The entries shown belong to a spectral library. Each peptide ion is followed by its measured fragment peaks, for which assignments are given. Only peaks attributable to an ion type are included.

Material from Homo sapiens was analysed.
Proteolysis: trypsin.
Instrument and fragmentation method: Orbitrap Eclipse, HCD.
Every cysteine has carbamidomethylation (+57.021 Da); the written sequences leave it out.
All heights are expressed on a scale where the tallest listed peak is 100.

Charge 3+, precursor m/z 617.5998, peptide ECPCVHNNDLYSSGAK
129.065 55 internal GA
129.101 20 y_1-H2O
130.087 5 y_1-NH3
133.042 3 imm(C(cam))
136.074 10 imm(Y)
147.112 15 y_1
173.091 7 y_4-NH3++
201.125 5 y_2-NH3
230.096 7 internal CP-CO
258.091 21 internal CP
258.146 4 y_3-NH3
262.087 7 a_2
272.070 18 b_2-H2O
275.173 6 y_3
290.082 19 b_2
357.162 11 internal PCV
362.204 8 y_4
397.165 4 internal CVH
449.236 17 y_5
603.279 8 y_11++
612.302 23 y_6
725.375 10 y_7
732.827 12 y_13++
772.366 5 y_14-H2O++
781.357 100 y_14++
840.393 7 y_8
954.437 7 y_9
1068.495 14 y_10
1205.550 15 y_11
1304.635 7 y_12
Chance of being right: 99%